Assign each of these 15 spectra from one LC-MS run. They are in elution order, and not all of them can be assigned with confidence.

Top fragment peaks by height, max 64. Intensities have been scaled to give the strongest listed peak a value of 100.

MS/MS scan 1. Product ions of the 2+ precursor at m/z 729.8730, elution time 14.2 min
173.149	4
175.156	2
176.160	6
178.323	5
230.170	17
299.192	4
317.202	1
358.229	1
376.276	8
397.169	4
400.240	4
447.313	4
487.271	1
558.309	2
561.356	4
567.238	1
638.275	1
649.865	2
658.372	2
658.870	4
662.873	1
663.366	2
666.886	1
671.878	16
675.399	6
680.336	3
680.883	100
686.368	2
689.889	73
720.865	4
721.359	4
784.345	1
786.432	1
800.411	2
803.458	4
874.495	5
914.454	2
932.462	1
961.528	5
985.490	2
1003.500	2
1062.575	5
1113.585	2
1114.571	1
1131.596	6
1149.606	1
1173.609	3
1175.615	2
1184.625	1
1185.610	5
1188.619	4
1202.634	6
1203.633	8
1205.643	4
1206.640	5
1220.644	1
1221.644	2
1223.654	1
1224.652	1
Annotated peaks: 376.276: y(1) +K(tmt) | 447.313: y(2) +A | 561.356: y(3) +N | 675.399: y(4) +N | 803.458: y(5) +Q | 874.495: y(6) +A | 961.528: y(7) +S | 1062.575: y(8) +T | 397.169: b(1) +(tmt)-S(ph) | 784.345: b(5) | 658.372: y(4)-NH3 | 786.432: y(5)-NH3 | 400.240: b(2)-H3PO4 | 487.271: b(3)-H3PO4 | 567.238: b(3)-H2O | 558.309: b(4)-H3PO4 | 638.275: b(4)-H2O | 686.368: b(5)-H3PO4 | 800.411: b(6)-H3PO4 | 914.454: b(7)-H3PO4 | 985.490: b(8)-H3PO4 | 680.883: precursor-H3PO4^2+ | 720.865: precursor-H2O^2+ | 721.359: precursor-NH3^2+ | 230.170: intact tag
Matches:
  (tmt)-S(ph)TSAQNNAK(tmt) - almost certain
Protein match: Malate dehydrogenase, mitochondrial (Mdh2, P08249)
Protein's organism: Mus musculus
Peptide ends: one end was not made by the enzyme

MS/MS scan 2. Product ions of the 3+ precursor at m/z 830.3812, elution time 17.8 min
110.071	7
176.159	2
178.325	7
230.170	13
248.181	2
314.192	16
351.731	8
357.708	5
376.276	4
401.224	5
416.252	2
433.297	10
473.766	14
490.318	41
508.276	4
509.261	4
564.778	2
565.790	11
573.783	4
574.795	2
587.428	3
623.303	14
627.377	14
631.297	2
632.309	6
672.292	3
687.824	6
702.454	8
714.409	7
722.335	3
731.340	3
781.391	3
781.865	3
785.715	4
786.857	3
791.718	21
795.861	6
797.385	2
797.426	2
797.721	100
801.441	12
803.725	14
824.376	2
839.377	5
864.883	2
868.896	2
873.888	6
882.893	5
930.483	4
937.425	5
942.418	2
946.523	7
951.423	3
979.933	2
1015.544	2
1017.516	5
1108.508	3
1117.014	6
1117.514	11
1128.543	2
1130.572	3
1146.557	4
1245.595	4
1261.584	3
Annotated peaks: 376.276: y(1) +K(tmt) | 433.297: y(2) +G | 490.318: y(3) +G | 627.377: y(4) +H | 314.192: y(4)^2+ | 714.409: y(5) +S | 357.708: y(5)^2+ | 801.441: y(6) +S | 401.224: y(6)^2+ | 930.483: y(7) +Q(deam) | 587.428: b(1) +(tmt)-K(tmt) | 702.454: b(2) +D | 351.731: b(2)^2+ | 416.252: b(3)^2+ +E | 946.523: b(4) +D | 473.766: b(4)^2+ | 574.795: b(6)^2+ +SD | 632.309: b(7)^2+ +D | 1128.543: y(9)-H3PO4 | 564.778: y(9)-H3PO4^2+ | 1015.544: b(5)-H2O | 508.276: b(5)-H2O^2+ | 1130.572: b(6)-H2O | 565.790: b(6)-H2O^2+ | 1245.595: b(7)-H2O | 623.303: b(7)-H2O^2+ | 687.824: b(8)-H2O^2+ | 731.340: b(9)-H3PO4^2+ | 795.861: b(10)-H3PO4^2+ | 839.377: b(11)-H3PO4^2+ | 882.893: b(12)-H3PO4^2+ | 951.423: b(13)-H3PO4^2+ | 979.933: b(14)-H3PO4^2+ | 797.721: precursor-H3PO4^3+ | 824.376: precursor-H2O^3+ | 110.071: H immonium | 230.170: intact tag
Matches:
  (tmt)-K(tmt)DEDSDDES(ph)Q(deam)SSHGGK(tmt) - highly likely
Protein match: E3 UFM1-protein ligase 1 (Ufl1, Q8CCJ3)
Protein's organism: Mus musculus

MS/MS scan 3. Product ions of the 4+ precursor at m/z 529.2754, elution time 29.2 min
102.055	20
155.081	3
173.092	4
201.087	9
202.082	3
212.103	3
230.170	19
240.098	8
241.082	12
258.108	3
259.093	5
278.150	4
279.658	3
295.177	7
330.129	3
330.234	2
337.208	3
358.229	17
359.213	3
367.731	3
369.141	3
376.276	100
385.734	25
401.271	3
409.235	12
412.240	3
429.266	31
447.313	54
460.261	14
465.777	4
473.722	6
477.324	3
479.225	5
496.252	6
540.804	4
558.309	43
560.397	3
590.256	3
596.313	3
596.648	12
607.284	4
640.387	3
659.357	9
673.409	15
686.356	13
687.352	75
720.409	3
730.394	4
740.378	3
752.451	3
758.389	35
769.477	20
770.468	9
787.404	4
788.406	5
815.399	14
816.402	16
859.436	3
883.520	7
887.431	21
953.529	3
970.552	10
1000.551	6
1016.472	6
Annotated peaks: 376.276: y(1) +K(tmt) | 477.324: y(2) +T | 358.229: b(1) +(tmt)-Q | 429.266: b(2) +A | 558.309: b(3) +E | 687.352: b(4) +E | 758.389: b(5) +A | 412.240: b(2)-NH3 | 740.378: b(5)-H2O | 330.234: a(1) | 401.271: a(2) | 659.357: a(4) | 730.394: a(5) | 173.092: int. AE-CO | 201.087: int. AE | 240.098: int. EQ-H2O | 241.082: int. EE-H2O | 258.108: int. EQ | 259.093: int. EE | 330.129: int. AEE | 102.055: E immonium | 230.170: intact tag
Matches:
  (tmt)-QAEEADEQAN(deam)AHLTK(tmt) - about even
  (tmt)-QAEEADEQANAHLTK(tmt) with an M+1 precursor - less likely
  (tmt)-QAEEADEQ(deam)ANAHLTK(tmt) - less likely
The 1 Da shift has two readings: isotope or deamidation.
Protein match: Myosin-3 (Myh3, P13541)
Protein's organism: Mus musculus

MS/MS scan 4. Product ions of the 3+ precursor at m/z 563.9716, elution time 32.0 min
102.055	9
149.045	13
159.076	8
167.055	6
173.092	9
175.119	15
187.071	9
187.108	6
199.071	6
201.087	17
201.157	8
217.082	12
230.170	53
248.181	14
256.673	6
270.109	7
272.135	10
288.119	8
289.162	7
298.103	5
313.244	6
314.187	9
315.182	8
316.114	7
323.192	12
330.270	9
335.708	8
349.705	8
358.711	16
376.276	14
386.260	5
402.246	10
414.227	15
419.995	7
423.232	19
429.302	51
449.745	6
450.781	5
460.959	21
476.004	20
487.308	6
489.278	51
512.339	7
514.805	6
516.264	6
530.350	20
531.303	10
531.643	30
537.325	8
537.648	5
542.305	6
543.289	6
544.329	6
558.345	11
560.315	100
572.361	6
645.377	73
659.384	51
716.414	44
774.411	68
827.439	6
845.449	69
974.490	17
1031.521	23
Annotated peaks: 175.119: y(1) +R | 289.162: y(2) +N | 402.246: y(3) +L | 489.278: y(4) +S | 560.315: y(5) +A | 659.384: y(6) +V | 774.411: y(7) +D | 974.490: y(9) +EA | 429.302: b(2) +K(tmt)A | 530.350: b(3) +T | 645.377: b(4) +D | 323.192: b(4)^2+ | 716.414: b(5) +A | 358.711: b(5)^2+ | 845.449: b(6) +E | 423.232: b(6)^2+ | 1031.521: b(8) +AD | 516.264: b(8)^2+ | 272.135: y(2)-NH3 | 542.305: y(5)-H2O | 543.289: y(5)-NH3 | 512.339: b(3)-H2O | 256.673: b(3)-H2O^2+ | 314.187: b(4)-H2O^2+ | 349.705: b(5)-H2O^2+ | 827.439: b(6)-H2O | 414.227: b(6)-H2O^2+ | 449.745: b(7)-H2O^2+ | 330.270: a(1) | 159.076: int. AS | 173.092: int. AT | 187.071: int. DA | 199.071: int. TD-H2O | 201.087: int. AE | 217.082: int. TD | 270.109: int. ATD-H2O | 288.119: int. ATD | 298.103: int. DAE-H2O | 316.114: int. DAE | 102.055: E immonium | 230.170: intact tag
Matches:
  K(tmt)ATDAEADVASLNR - almost certain

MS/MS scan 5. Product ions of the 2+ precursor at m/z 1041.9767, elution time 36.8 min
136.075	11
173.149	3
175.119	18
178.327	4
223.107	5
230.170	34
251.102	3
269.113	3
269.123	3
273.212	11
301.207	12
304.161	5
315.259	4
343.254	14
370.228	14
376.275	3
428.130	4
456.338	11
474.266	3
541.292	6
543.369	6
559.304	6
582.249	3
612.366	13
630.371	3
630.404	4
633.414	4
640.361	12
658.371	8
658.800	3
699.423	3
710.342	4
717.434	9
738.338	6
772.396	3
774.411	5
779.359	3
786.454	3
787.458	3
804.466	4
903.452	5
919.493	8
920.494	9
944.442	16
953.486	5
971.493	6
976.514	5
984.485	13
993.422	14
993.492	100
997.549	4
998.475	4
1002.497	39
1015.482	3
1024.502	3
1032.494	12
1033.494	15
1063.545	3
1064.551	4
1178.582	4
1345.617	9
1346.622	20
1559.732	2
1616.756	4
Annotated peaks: 175.119: y(1) +R | 304.161: y(2) +E | 474.266: y(4) +GL | 774.411: y(7) +QAT | 903.452: y(8) +E | 1032.494: y(9) +E | 1345.617: y(12) +PTD | 301.207: b(1) +(tmt)-A | 582.249: b(4) +S(ph)GG | 738.338: b(6) +GV | 370.228: b(2)-H3PO4 | 541.292: b(5)-H3PO4 | 640.361: b(6)-H3PO4 | 953.486: b(9)-H3PO4 | 273.212: a(1) | 710.342: a(6) | 230.170: intact tag | 1033.494: y(9) M+1
Matches:
  (tmt)-AS(ph)GGGVPTDEEQATGLER - almost certain
Peptide ends: one end was not made by the enzyme

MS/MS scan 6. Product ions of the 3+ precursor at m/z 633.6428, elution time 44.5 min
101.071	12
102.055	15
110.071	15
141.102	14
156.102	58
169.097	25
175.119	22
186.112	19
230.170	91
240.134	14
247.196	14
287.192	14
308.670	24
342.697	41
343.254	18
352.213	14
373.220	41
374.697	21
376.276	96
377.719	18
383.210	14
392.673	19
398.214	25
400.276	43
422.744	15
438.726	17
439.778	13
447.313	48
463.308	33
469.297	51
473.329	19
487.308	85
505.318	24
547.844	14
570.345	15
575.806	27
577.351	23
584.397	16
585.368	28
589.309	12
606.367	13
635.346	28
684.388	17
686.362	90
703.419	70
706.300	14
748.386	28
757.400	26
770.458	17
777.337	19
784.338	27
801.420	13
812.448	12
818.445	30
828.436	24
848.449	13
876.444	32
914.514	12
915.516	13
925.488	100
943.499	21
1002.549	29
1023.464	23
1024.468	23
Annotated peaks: 175.119: y(1) +R | 373.220: y(3) +PT | 784.338: y(6) +PFS(ph) | 392.673: y(6)^2+ | 1023.464: y(9) +PAA | 343.254: b(1) +(tmt)-L | 400.276: b(2) +G | 487.308: b(3) +S | 748.386: b(5) +M(ox)N | 876.444: b(6) +Q | 589.309: y(5)-H3PO4 | 686.362: y(6)-H3PO4 | 757.400: y(7)-H3PO4 | 828.436: y(8)-H3PO4 | 925.488: y(9)-H3PO4 | 469.297: b(3)-H2O | 570.345: b(4)-CH4SO | 684.388: b(5)-CH4SO | 812.448: b(6)-CH4SO | 848.449: a(6) | 240.134: int. PAA | 101.071: Q immonium | 230.170: intact tag | 1024.468: y(9) M+1
Matches:
  (tmt)-LGSM(ox)NQPAAPFS(ph)PTR - almost certain
Protein match: Synaptopodin-2 (Synpo2, Q91YE8)
Protein's organism: Mus musculus
Peptide ends: one end was not made by the enzyme

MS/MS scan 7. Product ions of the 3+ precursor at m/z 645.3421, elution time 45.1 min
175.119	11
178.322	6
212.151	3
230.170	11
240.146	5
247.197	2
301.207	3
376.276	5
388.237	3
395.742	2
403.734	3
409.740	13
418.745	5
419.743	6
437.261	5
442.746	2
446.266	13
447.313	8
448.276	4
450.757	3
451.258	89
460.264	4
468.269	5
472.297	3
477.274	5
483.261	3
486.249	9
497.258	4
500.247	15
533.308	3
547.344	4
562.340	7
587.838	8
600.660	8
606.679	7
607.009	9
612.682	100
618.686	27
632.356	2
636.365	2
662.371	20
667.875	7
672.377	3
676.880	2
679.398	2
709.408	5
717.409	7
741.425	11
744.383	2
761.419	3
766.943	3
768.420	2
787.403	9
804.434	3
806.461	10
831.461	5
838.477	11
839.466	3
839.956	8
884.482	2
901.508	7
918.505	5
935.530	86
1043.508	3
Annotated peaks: 175.119: y(1) +R | 741.425: y(7) | 838.477: y(8) +P | 419.743: y(8)^2+ | 935.530: y(9) +P | 468.269: y(9)^2+ | 301.207: b(1) +(tmt)-A | 448.276: b(2) +F | 547.344: b(3) +V | 662.371: b(4) +D | 409.740: b(5)^2+ +R | 500.247: b(6)^2+ +T(ph) | 918.505: y(9)-NH3 | 587.838: y(11)-H3PO4^2+ | 768.420: y(14)-H3PO4^2+ | 901.508: b(6)-H3PO4 | 451.258: b(6)-H3PO4^2+ | 632.356: b(10)-H3PO4^2+ | 667.875: b(11)-H3PO4^2+ | 717.409: b(12)-H3PO4^2+ | 766.943: b(13)-H3PO4^2+ | 831.461: b(14)-H3PO4^2+ | 612.682: precursor-H3PO4^3+ | 533.308: int. PPPAAV | 230.170: intact tag
Matches:
  (tmt)-AFVDRT(ph)PPPAAVVQ(deam)R - highly likely
Protein match: Tight junction-associated protein 1 (Tjap1, Q9DCD5)
Protein's organism: Mus musculus

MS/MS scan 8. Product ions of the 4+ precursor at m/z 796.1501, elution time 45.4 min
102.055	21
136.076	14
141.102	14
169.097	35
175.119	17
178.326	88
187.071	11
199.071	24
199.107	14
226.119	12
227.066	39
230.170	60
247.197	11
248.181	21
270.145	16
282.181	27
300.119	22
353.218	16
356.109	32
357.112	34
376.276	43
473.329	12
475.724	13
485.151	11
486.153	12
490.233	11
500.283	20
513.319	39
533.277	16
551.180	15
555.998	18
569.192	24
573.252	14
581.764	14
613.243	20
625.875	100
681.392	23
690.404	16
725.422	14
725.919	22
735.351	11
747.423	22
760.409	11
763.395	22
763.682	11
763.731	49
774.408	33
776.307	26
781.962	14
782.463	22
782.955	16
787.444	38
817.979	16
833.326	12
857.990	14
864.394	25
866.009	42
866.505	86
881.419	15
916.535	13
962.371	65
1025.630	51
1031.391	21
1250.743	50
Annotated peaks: 175.119: y(1) +R | 500.283: y(4) +PVE | 1025.630: y(7) +PAK(tmt) | 513.319: y(7)^2+ | 1250.743: y(9) +PQ | 625.875: y(9)^2+ | 725.422: y(11)^2+ +AQ | 781.962: y(12)^2+ +L | 866.009: y(14)^2+ +PA | 916.535: y(15)^2+ +T | 613.243: b(3) +(tmt)-TS(ph)D | 776.307: b(4) +Y | 833.326: b(5) +G | 681.392: y(10)-NH3^2+ | 735.351: b(5)-H3PO4 | 1031.391: b(7)-NH3 | 270.145: int. ATP | 282.181: int. PAL | 353.218: int. PALA | 102.055: E immonium | 136.076: Y immonium | 230.170: intact tag | 725.919: y(11)^2+ M+1 | 782.463: y(12)^2+ M+1 | 866.505: y(14)^2+ M+1
Matches:
  (tmt)-TS(ph)DYGQSETATPALAQPQPAK(tmt)PVER with an M+1 precursor - about even
  (tmt)-TSDY(ph)GQSETATPALAQPQPAK(tmt)PVER with an M+1 precursor - less likely
  (tmt)-T(ph)SDYGQSETATPALAQPQPAK(tmt)PVER with an M+1 precursor - less likely
The doubt is over which residue is modified.

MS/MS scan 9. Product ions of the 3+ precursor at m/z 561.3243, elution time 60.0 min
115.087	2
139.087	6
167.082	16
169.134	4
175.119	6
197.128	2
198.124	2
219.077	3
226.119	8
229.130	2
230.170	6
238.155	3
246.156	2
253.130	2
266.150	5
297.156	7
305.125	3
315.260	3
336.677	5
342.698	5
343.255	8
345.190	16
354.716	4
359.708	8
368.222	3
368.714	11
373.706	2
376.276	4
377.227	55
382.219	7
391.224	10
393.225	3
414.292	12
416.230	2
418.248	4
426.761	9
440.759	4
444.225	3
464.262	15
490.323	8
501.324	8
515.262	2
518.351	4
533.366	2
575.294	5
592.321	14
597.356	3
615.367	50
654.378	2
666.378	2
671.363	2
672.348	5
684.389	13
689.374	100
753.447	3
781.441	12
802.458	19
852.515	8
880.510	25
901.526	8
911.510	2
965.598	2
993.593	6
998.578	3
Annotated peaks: 175.119: y(1) +R | 246.156: y(2) +A | 393.225: y(3) +F | 464.262: y(4) +A | 592.321: y(5) +Q | 689.374: y(6) +P | 345.190: y(6)^2+ | 802.458: y(7) +L | 901.526: y(8) +V | 998.578: y(9) +P | 343.255: b(1) +(tmt)-L | 414.292: b(2) +A | 501.324: b(3) +S | 615.367: b(4) +N | 684.389: b(5) +S(-h2o) | 781.441: b(6) +P | 880.510: b(7) +V | 993.593: b(8) +L | 229.130: y(2)-NH3 | 575.294: y(5)-NH3 | 672.348: y(6)-NH3 | 336.677: y(6)-NH3^2+ | 597.356: b(4)-H2O | 666.378: b(5)-H2O | 315.260: a(1) | 753.447: a(6) | 852.515: a(7) | 965.598: a(8) | 139.087: int. S(-h2o)P-CO | 167.082: int. S(-h2o)P | 169.134: int. PV-CO | 197.128: int. PV | 198.124: int. PQ-CO | 226.119: int. PQ | 266.150: int. S(-h2o)PV | 297.156: int. PQA | 444.225: int. PQAF | 515.262: int. PQAFA | 230.170: intact tag
Matches:
  (tmt)-LASNS(-h2o)PVLPQAFAR - highly likely
Protein match: 26S proteasome non-ATPase regulatory subunit 9 (Psmd9, Q9CR00)
Protein's organism: Mus musculus

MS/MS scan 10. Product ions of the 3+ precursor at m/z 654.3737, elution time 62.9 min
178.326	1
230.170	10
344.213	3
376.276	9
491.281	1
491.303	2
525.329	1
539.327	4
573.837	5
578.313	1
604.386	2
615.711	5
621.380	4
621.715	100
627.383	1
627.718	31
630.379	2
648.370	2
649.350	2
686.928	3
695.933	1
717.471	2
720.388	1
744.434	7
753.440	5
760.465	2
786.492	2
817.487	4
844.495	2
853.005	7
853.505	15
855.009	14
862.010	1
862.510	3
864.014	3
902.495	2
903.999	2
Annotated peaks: 376.276: y(1) +K(tmt) | 491.303: y(2) +N(deam) | 604.386: y(3) +L | 717.471: y(4) +L | 344.213: b(1) +(tmt)-N | 491.281: b(2) +F | 578.313: b(3) +S | 649.350: b(4) +A | 720.388: b(5) +A | 539.327: b(6)^2+ +K(tmt) | 786.492: y(5)-H3PO4 | 760.465: y(10)-H3PO4^2+ | 573.837: b(7)-H3PO4^2+ | 630.379: b(8)-H3PO4^2+ | 686.928: b(9)-H3PO4^2+ | 744.434: b(10)-H3PO4^2+ | 621.715: precursor-H3PO4^3+ | 648.370: precursor-H2O^3+ | 230.170: intact tag
Matches:
  (tmt)-NFSAAK(tmt)S(ph)LLN(deam)K(tmt) - highly likely

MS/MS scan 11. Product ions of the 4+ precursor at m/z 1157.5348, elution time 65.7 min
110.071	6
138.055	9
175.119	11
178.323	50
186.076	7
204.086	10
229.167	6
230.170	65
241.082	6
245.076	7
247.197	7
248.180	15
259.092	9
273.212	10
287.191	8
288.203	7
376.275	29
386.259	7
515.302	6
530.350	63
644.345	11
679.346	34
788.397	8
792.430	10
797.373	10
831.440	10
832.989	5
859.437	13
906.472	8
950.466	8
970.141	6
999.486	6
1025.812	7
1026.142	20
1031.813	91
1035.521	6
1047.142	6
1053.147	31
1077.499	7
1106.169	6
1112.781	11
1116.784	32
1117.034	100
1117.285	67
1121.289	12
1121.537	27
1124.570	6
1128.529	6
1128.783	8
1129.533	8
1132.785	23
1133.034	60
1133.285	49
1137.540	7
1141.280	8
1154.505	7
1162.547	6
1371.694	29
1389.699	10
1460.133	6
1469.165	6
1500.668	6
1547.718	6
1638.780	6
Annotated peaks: 376.275: y(1) +K(tmt) | 530.350: y(3) +PG | 679.346: y(4) +C(mmts) | 792.430: y(5) +L | 906.472: y(6) +N | 1035.521: y(7) +E | 287.191: b(1) +(tmt)-G | 386.259: b(2) +V | 515.302: b(3) +E | 644.345: b(4) +E | 788.397: b(6) +GS | 859.437: b(7) +A | 797.373: b(14)^2+ | 1154.505: b(21)^2+ | 1053.147: b(26)^3+ | 1371.694: y(11)-H3PO4 | 1460.133: y(22)-NH3^2+ | 831.440: a(7) | 1132.785: precursor-H3PO4^4+ | 1141.280: precursor-CH4SO^4+ | 230.170: intact tag | 1133.034: precursor-H3PO4^4+ M+1 | 1133.285: precursor-H3PO4^4+ M+2
Matches:
  (tmt)-GVEEGSAPAGC(mmts)GFRPASSENEEM(ox)K(tmt)TDPGS(ph)IENLC(mmts)PGK(tmt) with an M+1 precursor - about even
  (tmt)-GVEEGSAPAGC(mmts)GFRPASSENEEM(ox)K(tmt)T(ph)DPGSIENLC(mmts)PGK(tmt) with an M+1 precursor - less likely
  (tmt)-GVEEGSAPAGC(mmts)GFRPASS(ph)ENEEM(ox)K(tmt)TDPGSIENLC(mmts)PGK(tmt) with an M+1 precursor - less likely
  (tmt)-GVEEGSAPAGC(mmts)GFRPAS(ph)SENEEM(ox)K(tmt)TDPGSIENLC(mmts)PGK(tmt) with an M+1 precursor - less likely
The doubt is over which residue is modified.
Protein match: Inositol hexakisphosphate and diphosphoinositol-pentakisphosphate kinase 1 (Ppip5k1, A2ARP1)
Protein's organism: Mus musculus

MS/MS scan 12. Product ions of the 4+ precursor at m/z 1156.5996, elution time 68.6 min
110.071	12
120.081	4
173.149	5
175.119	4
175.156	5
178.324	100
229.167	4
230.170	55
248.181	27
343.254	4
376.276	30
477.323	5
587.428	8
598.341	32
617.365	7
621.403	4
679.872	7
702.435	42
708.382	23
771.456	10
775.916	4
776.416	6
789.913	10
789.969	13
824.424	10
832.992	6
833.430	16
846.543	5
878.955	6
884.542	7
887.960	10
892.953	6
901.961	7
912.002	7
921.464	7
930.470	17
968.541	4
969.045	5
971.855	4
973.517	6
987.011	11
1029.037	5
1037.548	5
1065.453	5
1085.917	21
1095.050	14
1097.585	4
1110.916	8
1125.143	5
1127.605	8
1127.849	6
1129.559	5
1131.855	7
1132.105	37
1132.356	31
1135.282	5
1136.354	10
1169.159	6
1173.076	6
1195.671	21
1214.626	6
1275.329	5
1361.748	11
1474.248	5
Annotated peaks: 376.276: y(1) +K(tmt) | 477.323: y(2) +T | 702.435: y(4) +PQ | 587.428: b(1) +(tmt)-K(tmt) | 846.543: b(4) +TAS | 1195.671: b(7) +AYD | 598.341: b(7)^2+ | 679.872: b(8)^2+ +Y | 708.382: b(9)^2+ +G | 789.913: b(10)^2+ +Y | 833.430: b(11)^2+ +S | 901.961: b(12)^2+ +H | 930.470: b(13)^2+ +G | 987.011: b(14)^2+ +L | 1095.050: b(16)^2+ +TD | 771.456: y(5)-H3PO4 | 884.542: y(6)-H3PO4 | 621.403: y(7)-H3PO4^2+ | 789.969: y(10)-H3PO4^2+ | 887.960: y(11)-NH3^2+ | 912.002: y(12)-H3PO4^2+ | 968.541: y(13)-H3PO4^2+ | 1125.143: y(16)-H3PO4^2+ | 1361.748: y(21)-H3PO4^2+ | 824.424: b(11)-H2O^2+ | 892.953: b(12)-H2O^2+ | 921.464: b(13)-H2O^2+ | 1129.559: b(17)-H2O^2+ | 1173.076: b(18)-H2O^2+ | 1131.855: precursor-H3PO4^4+ | 110.071: H immonium | 230.170: intact tag | 969.045: y(13)-H3PO4^2+ M+1 | 1132.105: precursor-H3PO4^4+ M+1 | 1132.356: precursor-H3PO4^4+ M+2
Matches:
  (tmt)-K(tmt)TASAYDYGYSHGLTDSSLLLEDYSSK(tmt)LS(ph)PQTK(tmt) with an M+1 precursor - almost certain
Protein match: Myomesin-1 (Myom1, Q62234)
Protein's organism: Mus musculus

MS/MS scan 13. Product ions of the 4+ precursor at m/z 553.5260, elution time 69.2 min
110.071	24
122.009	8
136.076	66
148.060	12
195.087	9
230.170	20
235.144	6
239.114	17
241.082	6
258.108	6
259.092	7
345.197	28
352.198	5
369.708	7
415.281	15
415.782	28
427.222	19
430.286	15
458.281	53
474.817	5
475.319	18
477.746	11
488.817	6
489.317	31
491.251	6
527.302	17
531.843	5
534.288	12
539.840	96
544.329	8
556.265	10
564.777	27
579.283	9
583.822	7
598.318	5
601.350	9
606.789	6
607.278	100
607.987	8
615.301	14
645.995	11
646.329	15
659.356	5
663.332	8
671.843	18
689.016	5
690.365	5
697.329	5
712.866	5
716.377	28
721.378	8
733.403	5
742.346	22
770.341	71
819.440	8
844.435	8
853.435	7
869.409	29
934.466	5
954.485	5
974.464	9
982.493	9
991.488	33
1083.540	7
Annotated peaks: 148.060: y(1) +E | 819.440: y(5) | 934.466: y(6) +D | 991.488: y(7) +G | 564.777: y(8)^2+ +H | 615.301: y(9)^2+ +T | 671.843: y(10)^2+ +I | 721.378: y(11)^2+ +V | 345.197: b(1) +(tmt)-N(deam) | 458.281: b(2) +I | 607.278: b(3) +C(mmts) | 770.341: b(4) +Y | 869.409: b(5) +V | 982.493: b(6) +I | 1083.540: b(7) +T | 645.995: b(13)^3+ | 258.108: y(2)-H2O | 259.092: y(2)-NH3 | 974.464: y(7)-NH3 | 556.265: y(8)-NH3^2+ | 606.789: y(9)-NH3^2+ | 663.332: y(10)-NH3^2+ | 712.866: y(11)-NH3^2+ | 430.286: a(2) | 579.283: a(3) | 742.346: a(4) | 195.087: int. HG | 239.114: int. TH | 352.198: int. ITH | 544.329: int. DAK(tmt) | 601.350: int. K(tmt)DQ | 659.356: int. DAK(tmt)D | 110.071: H immonium | 136.076: Y immonium | 230.170: intact tag | 646.329: b(13)^3+ M+1
Matches:
  (tmt)-N(deam)IC(mmts)YVITHGDAK(tmt)DQE - almost certain

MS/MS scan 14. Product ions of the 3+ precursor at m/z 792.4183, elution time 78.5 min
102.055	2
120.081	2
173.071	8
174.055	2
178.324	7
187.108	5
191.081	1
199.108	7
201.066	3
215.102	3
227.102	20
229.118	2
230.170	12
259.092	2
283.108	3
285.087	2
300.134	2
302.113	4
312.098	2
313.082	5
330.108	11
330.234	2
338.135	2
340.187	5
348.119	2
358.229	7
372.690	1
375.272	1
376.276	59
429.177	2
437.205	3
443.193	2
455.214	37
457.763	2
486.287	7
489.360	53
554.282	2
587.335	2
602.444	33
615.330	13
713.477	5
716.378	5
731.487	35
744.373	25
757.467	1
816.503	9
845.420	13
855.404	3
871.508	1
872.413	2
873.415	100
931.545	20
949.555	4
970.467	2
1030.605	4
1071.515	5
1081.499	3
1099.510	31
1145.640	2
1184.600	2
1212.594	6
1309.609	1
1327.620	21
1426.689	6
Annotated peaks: 376.276: y(1) +K(tmt) | 489.360: y(2) +L | 602.444: y(3) +L | 731.487: y(4) +E | 949.555: y(5) +W(diox) | 358.229: b(1) +(tmt)-Q | 486.287: b(2) +Q | 615.330: b(3) +E | 744.373: b(4) +E | 873.415: b(5) +E | 970.467: b(6) +P | 1099.510: b(7) +E | 1212.594: b(8) +I | 1327.620: b(9) +D | 1426.689: b(10) +V | 713.477: y(4)-H2O | 931.545: y(5)-H2O | 1030.605: y(6)-H2O | 1145.640: y(7)-H2O | 855.404: b(5)-H2O | 1081.499: b(7)-H2O | 1309.609: b(9)-H2O | 330.234: a(1) | 587.335: a(3) | 716.378: a(4) | 845.420: a(5) | 1071.515: a(7) | 1184.600: a(8) | 187.108: int. DV-CO | 199.108: int. EP-CO | 215.102: int. DV | 227.102: int. EP | 229.118: int. ID | 259.092: int. EE | 330.108: int. W(diox)E-H2O | 340.187: int. PEI | 348.119: int. W(diox)E | 455.214: int. PEID | 554.282: int. PEIDV | 102.055: E immonium | 230.170: intact tag
Matches:
  (tmt)-QQEEEPEIDVW(diox)ELLK(tmt) - highly likely
Protein match: Myosin-binding protein C, slow-type (Mybpc1, A0A571BEN1)
Protein's organism: Mus musculus

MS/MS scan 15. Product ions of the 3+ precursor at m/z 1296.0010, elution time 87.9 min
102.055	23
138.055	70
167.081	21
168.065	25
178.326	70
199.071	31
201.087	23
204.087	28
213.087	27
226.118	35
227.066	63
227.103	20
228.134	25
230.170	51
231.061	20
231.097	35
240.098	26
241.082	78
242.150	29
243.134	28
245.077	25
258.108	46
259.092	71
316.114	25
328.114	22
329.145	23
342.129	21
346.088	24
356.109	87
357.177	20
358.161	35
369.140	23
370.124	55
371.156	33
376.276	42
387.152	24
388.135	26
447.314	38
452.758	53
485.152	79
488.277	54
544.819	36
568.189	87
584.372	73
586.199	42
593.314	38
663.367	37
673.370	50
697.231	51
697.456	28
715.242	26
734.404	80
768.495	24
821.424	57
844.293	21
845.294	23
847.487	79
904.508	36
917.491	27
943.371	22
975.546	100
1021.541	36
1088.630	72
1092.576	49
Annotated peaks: 376.276: y(1) +K(tmt) | 447.314: y(2) +A | 584.372: y(3) +H | 697.456: y(4) +I | 768.495: y(5) +A | 917.491: y(6) +C(mmts) | 663.367: b(4) | 734.404: b(5) +A | 847.487: b(6) +I | 904.508: b(7) +G | 975.546: b(8) +A | 1088.630: b(9) +L | 242.150: int. AIG | 329.145: int. QEA | 102.055: E immonium | 230.170: intact tag
Matches:
  (tmt)-FQSAAIGALQEASEAYLVGLFEDTNLC(mmts)AIHAK(tmt) with an M+1 precursor - more likely than not
  (tmt)-FQSAAIGALQEASEAYLVGLFEDTN(deam)LC(mmts)AIHAK(tmt) - less likely
The 1 Da shift has two readings: isotope or deamidation.

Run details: Species sampled: Mus musculus. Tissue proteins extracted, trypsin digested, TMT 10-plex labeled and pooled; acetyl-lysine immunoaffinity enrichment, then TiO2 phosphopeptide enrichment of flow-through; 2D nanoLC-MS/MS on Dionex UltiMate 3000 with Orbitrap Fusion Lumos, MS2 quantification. Sample details: strain: C57BL/6J; material: quadriceps muscle; extract: TiO2 phosphopeptide enrichment (acetyl-lysine flow-through); sex: male; mixed groups: young, aged, aged + Corylin, pooled reference. The digestion used trypsin. Instrument used: Orbitrap Fusion Lumos.